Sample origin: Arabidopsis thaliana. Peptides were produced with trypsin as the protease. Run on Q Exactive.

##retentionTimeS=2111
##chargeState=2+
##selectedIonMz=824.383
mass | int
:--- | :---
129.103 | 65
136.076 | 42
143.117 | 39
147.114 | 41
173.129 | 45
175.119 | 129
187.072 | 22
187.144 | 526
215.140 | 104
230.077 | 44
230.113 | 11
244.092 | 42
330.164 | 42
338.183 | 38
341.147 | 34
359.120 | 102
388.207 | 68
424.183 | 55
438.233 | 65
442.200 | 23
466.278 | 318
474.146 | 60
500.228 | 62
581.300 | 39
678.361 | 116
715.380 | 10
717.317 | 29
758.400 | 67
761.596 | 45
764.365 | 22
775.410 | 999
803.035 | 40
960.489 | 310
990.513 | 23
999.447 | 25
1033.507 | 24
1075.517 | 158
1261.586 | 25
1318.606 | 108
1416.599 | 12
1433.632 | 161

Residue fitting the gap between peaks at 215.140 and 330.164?
It works out to 115.024, which fits aspartate (D) (residue mass 115.027).

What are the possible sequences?
- TLDGGEDGQPPDKYR (firm, 99%)

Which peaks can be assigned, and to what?
136.076 -> imm. Y, 175.119 -> y1, 187.072 -> internal-GE, 187.144 -> a2, 215.140 -> b2, 230.077 -> internal-DGG, 244.092 -> internal-GGE, 330.164 -> b3, 338.183 -> y2, 359.120 -> internal-DGGE, 438.233 -> internal-PPDK, 466.278 -> y3, 581.300 -> y4, 678.361 -> y5, 717.317 -> y13++, 775.410 -> y6, 960.489 -> y8, 1075.517 -> y9, 1261.586 -> y11, 1318.606 -> y12, 1416.599 -> y13-NH3, 1433.632 -> y13

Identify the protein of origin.
Synaptotagmin-1 (SYT1, Q9SKR2), residues 367 to 381 (other genes whose proteins hold it: 3).